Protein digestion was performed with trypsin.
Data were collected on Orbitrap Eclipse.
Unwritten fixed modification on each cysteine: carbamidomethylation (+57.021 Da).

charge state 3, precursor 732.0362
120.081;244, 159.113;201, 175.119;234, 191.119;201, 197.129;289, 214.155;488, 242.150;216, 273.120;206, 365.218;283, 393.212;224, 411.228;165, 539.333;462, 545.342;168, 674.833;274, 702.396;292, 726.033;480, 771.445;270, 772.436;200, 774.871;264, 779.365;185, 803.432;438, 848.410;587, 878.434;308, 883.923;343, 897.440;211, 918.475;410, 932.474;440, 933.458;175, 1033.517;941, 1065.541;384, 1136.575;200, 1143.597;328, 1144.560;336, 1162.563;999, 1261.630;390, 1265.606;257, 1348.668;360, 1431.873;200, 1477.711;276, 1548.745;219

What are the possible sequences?
QLSVAFAESVETEEELKER 99%

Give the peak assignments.
ion	m/z
y(9)	1162.56
y(8)	1033.52
y(14)²⁺	848.41
a(2)	214.16
precursor-H2O³⁺	726.03
y(7)	932.47
y(6)	803.43
y(10)	1261.63
y(11)	1348.67
y(15)²⁺	883.92
b(11)-NH3	1144.56
y(12)	1477.71
y(11)²⁺	674.83
y(13)²⁺	774.87
immonium F	120.08
y(1)	175.12
y(6)-H2O²⁺	393.21
y(13)	1548.75
b(2)	242.15
b(9)	933.46
y(4)	545.34
b(4)-NH3	411.23

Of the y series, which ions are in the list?
y1, y4, y6, y7, y8, y9, y10, y11, y12, y13, y14 and y15.